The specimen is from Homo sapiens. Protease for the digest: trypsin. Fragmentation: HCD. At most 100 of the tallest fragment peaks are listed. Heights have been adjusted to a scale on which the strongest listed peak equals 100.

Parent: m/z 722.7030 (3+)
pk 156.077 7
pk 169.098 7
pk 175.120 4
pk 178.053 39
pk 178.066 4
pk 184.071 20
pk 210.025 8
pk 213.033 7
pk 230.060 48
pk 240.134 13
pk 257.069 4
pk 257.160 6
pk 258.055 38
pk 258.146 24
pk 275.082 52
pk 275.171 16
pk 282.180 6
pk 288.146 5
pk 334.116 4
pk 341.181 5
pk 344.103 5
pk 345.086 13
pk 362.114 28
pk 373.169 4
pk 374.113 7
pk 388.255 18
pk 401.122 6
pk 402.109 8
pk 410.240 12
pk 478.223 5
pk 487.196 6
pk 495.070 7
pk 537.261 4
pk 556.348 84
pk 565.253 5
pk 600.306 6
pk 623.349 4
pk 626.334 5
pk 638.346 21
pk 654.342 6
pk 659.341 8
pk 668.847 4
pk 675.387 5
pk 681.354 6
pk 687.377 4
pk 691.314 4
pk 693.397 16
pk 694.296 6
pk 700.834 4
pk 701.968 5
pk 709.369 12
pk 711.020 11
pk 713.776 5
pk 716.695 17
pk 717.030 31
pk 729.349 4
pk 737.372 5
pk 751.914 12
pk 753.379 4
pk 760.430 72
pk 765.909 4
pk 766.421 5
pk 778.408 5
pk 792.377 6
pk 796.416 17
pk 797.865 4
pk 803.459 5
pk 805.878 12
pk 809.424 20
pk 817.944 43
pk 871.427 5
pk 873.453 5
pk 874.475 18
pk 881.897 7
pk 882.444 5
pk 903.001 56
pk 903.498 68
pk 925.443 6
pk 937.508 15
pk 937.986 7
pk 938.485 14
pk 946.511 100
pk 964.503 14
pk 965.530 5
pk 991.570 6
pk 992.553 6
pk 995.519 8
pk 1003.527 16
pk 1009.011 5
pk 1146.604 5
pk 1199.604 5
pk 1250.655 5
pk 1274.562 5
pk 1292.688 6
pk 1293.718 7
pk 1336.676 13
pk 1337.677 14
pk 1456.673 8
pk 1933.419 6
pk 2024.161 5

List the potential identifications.
C[Carbamidomethyl]NSGLDARPGFGLQHPALQK (near certain, 99%)

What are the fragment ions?
946.51 (y18^2+), 556.35 (y5), 760.43 (y14^2+), 903.50 (y17^2+ iso1), 903.00 (y17^2+), 275.08 (b2), 817.94 (y15^2+), 258.06 (b2-NH3), 717.03 (precursor-NH3^3+), 362.11 (b3), 258.15 (y2-NH3), 638.35 (y12-NH3^2+), 809.42 (y15-NH3^2+), 388.26 (y3), 874.48 (y16^2+), 716.70 (precursor-H2O^3+), 275.17 (y2), 1003.53 (y19^2+), 693.40 (y6), 937.51 (y18-H2O^2+), 938.49 (y18-NH3^2+ iso1), 345.09 (b3-NH3), 805.88 (b15^2+), 410.24 (int(PALQ)), 751.91 (y14-NH3^2+), 402.11 (b4-NH3), 1456.67 (b14-NH3), 937.99 (y18-NH3^2+), 169.10 (int(PA)), 282.18 (int(PAL)), 257.16 (y2-H2O), 991.57 (y9), 401.12 (b4-H2O), 344.10 (b3-H2O), 334.12 (a3), 257.07 (b2-H2O)